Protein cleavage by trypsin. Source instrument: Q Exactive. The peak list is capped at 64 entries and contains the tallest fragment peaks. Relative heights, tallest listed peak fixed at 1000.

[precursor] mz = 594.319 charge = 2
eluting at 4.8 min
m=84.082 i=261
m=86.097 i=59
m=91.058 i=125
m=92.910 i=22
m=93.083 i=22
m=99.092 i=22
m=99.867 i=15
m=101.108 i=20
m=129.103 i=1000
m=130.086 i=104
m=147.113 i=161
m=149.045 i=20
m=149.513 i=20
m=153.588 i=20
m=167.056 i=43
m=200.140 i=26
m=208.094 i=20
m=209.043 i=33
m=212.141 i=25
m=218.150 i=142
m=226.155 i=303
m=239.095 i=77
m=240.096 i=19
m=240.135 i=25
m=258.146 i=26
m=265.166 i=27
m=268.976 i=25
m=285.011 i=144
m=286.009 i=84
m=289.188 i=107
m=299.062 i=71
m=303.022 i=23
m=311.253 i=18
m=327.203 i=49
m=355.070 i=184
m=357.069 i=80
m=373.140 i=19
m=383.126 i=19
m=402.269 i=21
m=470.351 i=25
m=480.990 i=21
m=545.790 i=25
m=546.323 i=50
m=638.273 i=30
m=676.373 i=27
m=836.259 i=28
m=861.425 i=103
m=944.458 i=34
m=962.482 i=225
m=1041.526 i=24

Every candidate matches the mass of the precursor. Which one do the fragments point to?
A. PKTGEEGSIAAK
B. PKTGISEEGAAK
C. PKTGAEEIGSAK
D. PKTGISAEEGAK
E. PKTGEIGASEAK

PKTGEEGSIAAK, candidate A.

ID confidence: very strong
Annotated peaks: K-NH3 immonium at 84.082, L/I immonium at 86.097, K immonium at 101.108, y1-H2O at 129.103, y1-NH3 at 130.086, y1 at 147.113, y2-H2O at 200.140, y2 at 218.150, b2 at 226.155, internal GSI-H2O at 240.135, internal GSI at 258.146, y3 at 289.188, b3 at 327.203, y4 at 402.269, y11++ at 545.790, y6 at 546.323, y9 at 861.425, y10-H2O at 944.458, y10 at 962.482, b11 at 1041.526